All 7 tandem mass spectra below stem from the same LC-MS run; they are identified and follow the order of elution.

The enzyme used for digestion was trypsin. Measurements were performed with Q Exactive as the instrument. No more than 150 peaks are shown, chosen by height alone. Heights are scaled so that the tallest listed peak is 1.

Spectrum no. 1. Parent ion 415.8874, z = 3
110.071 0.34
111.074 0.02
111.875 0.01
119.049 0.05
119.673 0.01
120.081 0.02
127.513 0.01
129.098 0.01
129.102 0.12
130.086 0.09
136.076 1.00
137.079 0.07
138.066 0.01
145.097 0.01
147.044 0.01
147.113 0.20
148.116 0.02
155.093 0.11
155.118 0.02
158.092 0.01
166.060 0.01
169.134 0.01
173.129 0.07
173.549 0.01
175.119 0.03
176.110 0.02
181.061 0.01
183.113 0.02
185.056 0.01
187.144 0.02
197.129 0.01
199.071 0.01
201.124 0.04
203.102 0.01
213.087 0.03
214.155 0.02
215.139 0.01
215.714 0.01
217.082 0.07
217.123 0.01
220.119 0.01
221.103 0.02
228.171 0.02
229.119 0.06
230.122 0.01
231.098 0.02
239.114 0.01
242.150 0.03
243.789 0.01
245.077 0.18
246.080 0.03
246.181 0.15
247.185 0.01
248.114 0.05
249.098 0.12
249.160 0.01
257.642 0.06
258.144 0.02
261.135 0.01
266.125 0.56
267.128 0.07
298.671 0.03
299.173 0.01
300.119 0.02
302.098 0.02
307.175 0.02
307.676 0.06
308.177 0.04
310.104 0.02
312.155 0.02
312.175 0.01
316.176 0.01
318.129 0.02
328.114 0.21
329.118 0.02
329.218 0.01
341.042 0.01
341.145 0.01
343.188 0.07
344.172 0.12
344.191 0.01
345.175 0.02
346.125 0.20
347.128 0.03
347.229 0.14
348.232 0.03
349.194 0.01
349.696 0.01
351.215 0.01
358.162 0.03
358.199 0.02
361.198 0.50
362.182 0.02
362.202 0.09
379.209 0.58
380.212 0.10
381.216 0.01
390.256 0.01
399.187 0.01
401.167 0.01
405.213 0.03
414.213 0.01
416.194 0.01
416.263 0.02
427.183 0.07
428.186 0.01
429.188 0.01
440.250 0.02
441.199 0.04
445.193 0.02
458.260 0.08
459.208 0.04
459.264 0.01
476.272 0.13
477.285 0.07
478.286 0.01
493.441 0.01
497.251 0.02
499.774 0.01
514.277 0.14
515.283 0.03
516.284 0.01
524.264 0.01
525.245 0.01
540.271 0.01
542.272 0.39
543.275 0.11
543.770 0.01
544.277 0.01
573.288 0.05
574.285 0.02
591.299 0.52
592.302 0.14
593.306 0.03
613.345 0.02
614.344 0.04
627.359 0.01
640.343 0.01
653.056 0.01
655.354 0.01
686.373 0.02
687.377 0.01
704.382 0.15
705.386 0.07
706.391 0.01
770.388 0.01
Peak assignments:
- y1, 147.11
- y2, 246.18
- y3, 347.23
- y4, 476.27
- y5, 591.30
- y6, 704.38
- b2, 266.13
- b3, 379.21
- b4, 542.27
- b5, 655.35
- b6, 770.39
- y1-H2O, 129.10
- y1-NH3, 130.09
- y2-H2O, 228.17
- y3-H2O, 329.22
- y4-H2O, 458.26
- y5-H2O, 573.29
- y6-H2O, 686.37
- b2-H2O, 248.11
- b2-NH3, 249.10
- b3-H2O, 361.20
- b3-NH3, 362.18
- b4-H2O, 524.26
- b4-NH3, 525.25
- a3, 351.22
- a4, 514.28
- a5, 627.36
- internal TV-CO, 173.13
- internal TV-H2O, 183.11
- internal TV, 201.12
- internal ET-CO, 203.10
- internal ET-H2O, 213.09
- internal QL-CO, 214.16
- internal DE-CO, 217.08
- internal ID, 229.12
- internal ET, 231.10
- internal QL, 242.15
- internal DE, 245.08
- internal DET-H2O, 328.11
- internal DET, 346.13
- internal IDE, 358.16
- internal QLY, 405.21
- internal DETV, 445.19
- internal IDET, 459.21
- imm(H), 110.07
- imm(Y), 136.08
- imm(H) isotope, 111.07
- imm(Y) isotope, 137.08
- y1 isotope, 148.12
- internal ID isotope, 230.12
- internal DE isotope, 246.08
- y2 isotope, 247.19
- b2 isotope, 267.13
- internal DET-H2O isotope, 329.12
- internal DET isotope, 347.13
- y3 isotope, 348.23
- b3-H2O isotope, 362.20
- b3 isotope, 380.21
- b3 2nd isotope, 381.22
- y4-H2O isotope, 459.26
- a4 isotope, 515.28
- a4 2nd isotope, 516.28
- b4 isotope, 543.28
- b4 2nd isotope, 544.28
- y5 isotope, 592.30
- y5 2nd isotope, 593.31
- y6 isotope, 705.39
- y6 2nd isotope, 706.39
Candidate: HQLYIDETVK
Probability correct: 99%
Competing matches: none in contention

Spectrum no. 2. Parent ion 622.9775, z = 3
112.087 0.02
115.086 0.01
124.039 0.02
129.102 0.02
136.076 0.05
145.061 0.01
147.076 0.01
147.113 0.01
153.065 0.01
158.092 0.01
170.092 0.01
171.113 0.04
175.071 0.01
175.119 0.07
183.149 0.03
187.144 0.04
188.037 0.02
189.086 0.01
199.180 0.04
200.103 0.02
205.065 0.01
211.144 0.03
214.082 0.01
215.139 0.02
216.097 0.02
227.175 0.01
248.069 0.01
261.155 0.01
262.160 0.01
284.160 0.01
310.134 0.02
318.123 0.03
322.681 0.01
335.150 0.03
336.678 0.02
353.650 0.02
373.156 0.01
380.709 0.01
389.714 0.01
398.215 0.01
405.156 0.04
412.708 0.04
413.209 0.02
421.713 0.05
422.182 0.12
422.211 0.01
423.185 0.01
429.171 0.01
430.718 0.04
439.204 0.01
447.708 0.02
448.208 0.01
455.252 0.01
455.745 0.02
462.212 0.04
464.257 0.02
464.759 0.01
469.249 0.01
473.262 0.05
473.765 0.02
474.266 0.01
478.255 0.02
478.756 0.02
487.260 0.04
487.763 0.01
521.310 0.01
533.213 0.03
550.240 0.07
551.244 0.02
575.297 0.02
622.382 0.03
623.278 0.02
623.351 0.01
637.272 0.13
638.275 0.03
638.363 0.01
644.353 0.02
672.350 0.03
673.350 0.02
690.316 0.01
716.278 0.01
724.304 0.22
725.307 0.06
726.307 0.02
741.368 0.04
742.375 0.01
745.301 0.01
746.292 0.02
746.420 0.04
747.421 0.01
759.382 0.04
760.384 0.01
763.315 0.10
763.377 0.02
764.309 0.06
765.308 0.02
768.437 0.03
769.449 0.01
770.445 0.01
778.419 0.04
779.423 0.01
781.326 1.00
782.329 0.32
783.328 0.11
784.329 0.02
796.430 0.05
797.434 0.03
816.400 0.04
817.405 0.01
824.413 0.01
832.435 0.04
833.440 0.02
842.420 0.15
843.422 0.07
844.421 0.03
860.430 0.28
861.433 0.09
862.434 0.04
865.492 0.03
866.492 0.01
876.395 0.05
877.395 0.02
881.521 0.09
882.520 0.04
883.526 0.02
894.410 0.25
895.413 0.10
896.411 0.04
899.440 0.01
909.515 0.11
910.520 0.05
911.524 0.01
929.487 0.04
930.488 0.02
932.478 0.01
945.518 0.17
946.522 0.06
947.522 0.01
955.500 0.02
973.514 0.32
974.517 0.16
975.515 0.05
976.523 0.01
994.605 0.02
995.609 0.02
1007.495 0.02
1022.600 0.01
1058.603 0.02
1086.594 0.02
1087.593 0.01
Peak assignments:
- y1, 175.12
- y2, 335.15
- y3, 422.18
- y4, 550.24
- y5, 637.27
- y6, 724.30
- y7, 781.33
- y8, 894.41
- y8++, 447.71
- y9, 1007.50
- b2, 205.07
- b4, 462.21
- b6, 672.35
- b6++, 336.68
- b7, 759.38
- b8, 860.43
- b8++, 430.72
- b9, 973.51
- b9++, 487.26
- b10, 1086.59
- y1-NH3, 158.09
- y2-NH3, 318.12
- y3-NH3, 405.16
- y4-NH3, 533.21
- y5-H2O++, 310.13
- y6-H2O++, 353.65
- y7-H2O, 763.32
- y8-H2O, 876.40
- b4-CH4SO, 398.22
- b7-H2O, 741.37
- b8-CH4SO, 796.43
- b8-H2O, 842.42
- b8-H2O++, 421.71
- b9-CH4SO, 909.52
- b9-H2O, 955.50
- b9-H2O++, 478.26
- b10-CH4SO, 1022.60
- a6, 644.35
- a8, 832.44
- a9, 945.52
- a10, 1058.60
- internal GS, 145.06
- internal SS-CO, 147.08
- internal IG, 171.11
- internal SS, 175.07
- internal PL-CO, 183.15
- internal TL-CO, 187.14
- internal ST, 189.09
- internal LI-CO, 199.18
- internal PL, 211.14
- internal TL, 215.14
- internal SQ, 216.10
- internal LI, 227.18
- internal SC(+57.02), 248.07
- imm(R-NH3), 112.09
- b8-H2O++ isotope, 422.21
- y3 isotope, 423.19
- y8++ isotope, 448.21
- b9-H2O++ isotope, 478.76
- b9++ isotope, 487.76
- y4 isotope, 551.24
- y5 isotope, 638.28
- b6 isotope, 673.35
- y6 isotope, 725.31
- y6 2nd isotope, 726.31
- b7-H2O isotope, 742.38
- b7 isotope, 760.38
- y7 isotope, 782.33
- y7 2nd isotope, 783.33
- y7 3rd isotope, 784.33
- b8-CH4SO isotope, 797.43
- a8 isotope, 833.44
- b8-H2O isotope, 843.42
- b8-H2O 2nd isotope, 844.42
- b8 isotope, 861.43
- b8 2nd isotope, 862.43
- y8-H2O isotope, 877.40
- y8 isotope, 895.41
- y8 2nd isotope, 896.41
- b9-CH4SO isotope, 910.52
- b9-CH4SO 2nd isotope, 911.52
- a9 isotope, 946.52
- a9 2nd isotope, 947.52
- b9 isotope, 974.52
- b9 2nd isotope, 975.52
- b9 3rd isotope, 976.52
- b10 isotope, 1087.59
Candidate: GM(+15.99)TRPLSTLIGSSQSC(+57.02)R
Probability correct: 99%
Competing matches: none in contention

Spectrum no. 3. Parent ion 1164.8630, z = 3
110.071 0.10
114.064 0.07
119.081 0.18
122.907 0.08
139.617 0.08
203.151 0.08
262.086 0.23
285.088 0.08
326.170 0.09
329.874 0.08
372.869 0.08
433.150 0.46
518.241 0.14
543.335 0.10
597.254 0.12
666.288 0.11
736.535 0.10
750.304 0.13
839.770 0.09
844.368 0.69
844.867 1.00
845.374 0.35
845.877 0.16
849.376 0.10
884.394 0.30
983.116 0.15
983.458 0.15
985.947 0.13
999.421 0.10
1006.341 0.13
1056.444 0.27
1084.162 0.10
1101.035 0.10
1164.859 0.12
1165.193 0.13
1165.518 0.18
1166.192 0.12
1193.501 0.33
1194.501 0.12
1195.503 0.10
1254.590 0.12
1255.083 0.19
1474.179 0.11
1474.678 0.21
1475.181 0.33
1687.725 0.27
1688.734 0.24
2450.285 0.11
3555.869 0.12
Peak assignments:
- y7, 884.39
- y8, 999.42
- y9, 1056.44
- y10, 1193.50
- y10++, 597.25
- y14, 1687.73
- y14++, 844.37
- y17++, 985.95
- y26++, 1474.18
- b2, 262.09
- b4, 433.15
- precursor+++, 1164.86
- internal IPD, 326.17
- imm(H), 110.07
- y14++ isotope, 844.87
- y14++ 2nd isotope, 845.37
- y14++ 3rd isotope, 845.88
- precursor+++ isotope, 1165.19
- precursor+++ 2nd isotope, 1165.52
- y10 isotope, 1194.50
- y10 2nd isotope, 1195.50
- y26++ isotope, 1474.68
- y26++ 2nd isotope, 1475.18
- y14 isotope, 1688.73
Candidate: TC(+57.02)GNIPDLDHGDVKPSVPPYHHGDSVEFSC(+57.02)R
Probability correct: 90%
Competing matches: none in contention

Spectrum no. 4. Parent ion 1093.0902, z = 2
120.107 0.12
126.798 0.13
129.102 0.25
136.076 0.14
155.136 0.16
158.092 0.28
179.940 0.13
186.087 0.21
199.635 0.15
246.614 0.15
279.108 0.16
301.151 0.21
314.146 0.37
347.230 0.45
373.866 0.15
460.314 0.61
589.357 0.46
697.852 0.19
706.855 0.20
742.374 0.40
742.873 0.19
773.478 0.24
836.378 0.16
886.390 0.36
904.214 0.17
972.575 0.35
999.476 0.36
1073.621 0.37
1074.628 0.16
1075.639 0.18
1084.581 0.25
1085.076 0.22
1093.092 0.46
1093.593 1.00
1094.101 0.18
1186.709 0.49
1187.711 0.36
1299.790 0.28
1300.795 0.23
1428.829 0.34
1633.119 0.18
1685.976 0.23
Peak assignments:
- y3, 347.23
- y4, 460.31
- y5, 589.36
- y7, 773.48
- y9, 972.58
- y10, 1073.62
- y11, 1186.71
- y12, 1299.79
- y13, 1428.83
- y15, 1685.98
- b2, 186.09
- b3, 314.15
- b8, 886.39
- b9, 999.48
- b13++, 706.86
- b14++, 742.37
- y1-H2O, 129.10
- b13-H2O++, 697.85
- a2, 158.09
- precursor-NH3++, 1084.58
- precursor++, 1093.09
- internal TAQ, 301.15
- b14++ isotope, 742.87
- y10 isotope, 1074.63
- y10 2nd isotope, 1075.64
- precursor-NH3++ isotope, 1085.08
- precursor++ isotope, 1093.59
- precursor++ 2nd isotope, 1094.10
- y11 isotope, 1187.71
- y12 isotope, 1300.80
Candidate: NAQGEEKEILTAQALELSLK
Probability correct: 99%
Competing matches: none in contention

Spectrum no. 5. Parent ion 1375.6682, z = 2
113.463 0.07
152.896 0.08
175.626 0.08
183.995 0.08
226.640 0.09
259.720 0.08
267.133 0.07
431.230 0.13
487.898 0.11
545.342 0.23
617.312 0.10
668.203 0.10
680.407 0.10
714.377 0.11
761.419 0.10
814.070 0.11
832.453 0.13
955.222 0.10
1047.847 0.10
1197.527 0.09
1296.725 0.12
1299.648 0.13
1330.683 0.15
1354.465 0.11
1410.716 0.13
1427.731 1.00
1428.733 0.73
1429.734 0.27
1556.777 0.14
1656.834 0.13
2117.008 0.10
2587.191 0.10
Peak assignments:
- y4, 545.34
- y6, 761.42
- y7, 832.45
- y11, 1330.68
- y12, 1427.73
- y12++, 714.38
- y14, 1656.83
- y12-NH3, 1410.72
- b5-H2O, 617.31
- b22-NH3, 2587.19
- y12 isotope, 1428.73
- y12 2nd isotope, 1429.73
Candidate: FITC(+57.02)ISGEWTQPPQC(+57.02)IATDELRK
Probability correct: 90%
Competing matches: none in contention

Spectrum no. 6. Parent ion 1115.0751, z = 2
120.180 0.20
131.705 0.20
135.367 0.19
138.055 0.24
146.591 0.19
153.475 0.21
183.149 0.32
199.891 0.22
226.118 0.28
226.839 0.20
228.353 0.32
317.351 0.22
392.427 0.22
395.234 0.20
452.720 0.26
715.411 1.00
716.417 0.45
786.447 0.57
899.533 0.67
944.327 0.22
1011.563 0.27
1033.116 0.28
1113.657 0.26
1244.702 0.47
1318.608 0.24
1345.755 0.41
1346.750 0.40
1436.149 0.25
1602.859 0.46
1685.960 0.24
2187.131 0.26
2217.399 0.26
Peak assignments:
- y7, 715.41
- y8, 786.45
- y9, 899.53
- y12, 1244.70
- y13, 1345.76
- y15, 1602.86
- a2, 183.15
- internal PQ, 226.12
- y7 isotope, 716.42
- y13 isotope, 1346.75
Candidate: LPQGC(+57.02)AEQTMTLLAPTLAASR
Probability correct: 90%
Competing matches: none in contention

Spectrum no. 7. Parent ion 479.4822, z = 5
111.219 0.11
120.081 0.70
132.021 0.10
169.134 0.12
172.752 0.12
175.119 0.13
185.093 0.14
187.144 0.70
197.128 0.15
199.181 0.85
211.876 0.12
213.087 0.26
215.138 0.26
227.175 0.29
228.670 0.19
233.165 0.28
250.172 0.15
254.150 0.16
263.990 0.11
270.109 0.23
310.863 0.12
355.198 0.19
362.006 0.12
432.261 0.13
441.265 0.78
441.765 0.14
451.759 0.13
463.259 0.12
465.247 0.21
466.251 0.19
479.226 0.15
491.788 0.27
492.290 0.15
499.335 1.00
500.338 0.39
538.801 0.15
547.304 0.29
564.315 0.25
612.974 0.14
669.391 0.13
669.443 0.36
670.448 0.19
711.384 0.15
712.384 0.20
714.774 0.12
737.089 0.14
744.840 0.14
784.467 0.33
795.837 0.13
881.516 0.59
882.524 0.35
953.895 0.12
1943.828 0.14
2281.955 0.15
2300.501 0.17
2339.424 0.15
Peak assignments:
- y1, 175.12
- y4, 499.34
- y4++, 250.17
- y6, 669.44
- y7, 784.47
- y8, 881.52
- y8++, 441.27
- y9++, 491.79
- b2, 227.18
- y8-H2O++, 432.26
- y10-H2O++, 547.30
- a2, 199.18
- internal PV-CO, 169.13
- internal PD-CO, 185.09
- internal IT-CO, 187.14
- internal PV, 197.13
- internal PD, 213.09
- internal IT, 215.14
- internal PVG, 254.15
- internal PDG, 270.11
- imm(F), 120.08
- y8++ isotope, 441.77
- y9++ isotope, 492.29
- y4 isotope, 500.34
- y6 isotope, 670.45
- y8 isotope, 882.52
Candidate: LLPVGQTVFITIETPDGIPVKR
Probability correct: 90%
Competing matches: none in contention